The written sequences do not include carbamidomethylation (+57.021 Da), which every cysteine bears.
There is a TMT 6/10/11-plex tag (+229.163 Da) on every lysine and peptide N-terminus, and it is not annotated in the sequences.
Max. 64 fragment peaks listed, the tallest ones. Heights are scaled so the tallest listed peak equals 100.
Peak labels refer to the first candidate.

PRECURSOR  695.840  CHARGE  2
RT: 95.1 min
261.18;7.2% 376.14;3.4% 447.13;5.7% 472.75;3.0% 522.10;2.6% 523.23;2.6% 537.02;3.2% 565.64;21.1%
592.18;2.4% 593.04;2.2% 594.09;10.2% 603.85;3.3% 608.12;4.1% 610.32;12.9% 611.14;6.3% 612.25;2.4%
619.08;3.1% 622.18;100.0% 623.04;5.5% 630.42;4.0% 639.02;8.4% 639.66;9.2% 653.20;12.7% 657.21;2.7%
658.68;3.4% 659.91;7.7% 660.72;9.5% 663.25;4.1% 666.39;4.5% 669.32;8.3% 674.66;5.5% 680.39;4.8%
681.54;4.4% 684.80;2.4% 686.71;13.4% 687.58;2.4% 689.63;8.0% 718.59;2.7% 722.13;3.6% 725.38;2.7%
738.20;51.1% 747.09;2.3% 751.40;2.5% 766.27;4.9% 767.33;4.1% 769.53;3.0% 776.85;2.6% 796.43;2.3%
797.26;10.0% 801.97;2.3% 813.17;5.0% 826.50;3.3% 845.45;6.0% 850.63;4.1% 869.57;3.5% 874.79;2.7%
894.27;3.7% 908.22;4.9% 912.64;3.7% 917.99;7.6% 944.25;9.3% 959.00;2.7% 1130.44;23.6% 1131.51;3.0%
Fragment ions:
ion	m/z
y2	261.18
y4	447.13
b2	522.10
y5	594.09
b3	669.32
p-H2O++	686.71
y7	722.13
b5	797.26
b6	944.25
b8	1130.44
b8 13C	1131.51
Ranking:
- EYFGAFGEIE [98%]
Calculated monoisotopic mass: 1389.6655 Da | Matched intensity: 20% | Cleavages seen: 5 of 9 | Species: Mus musculus

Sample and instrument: Origin (species): Mus musculus. Digestion was done with trypsin. Peptides were fragmented with CID. Fragment tolerance: 0.5 m/z.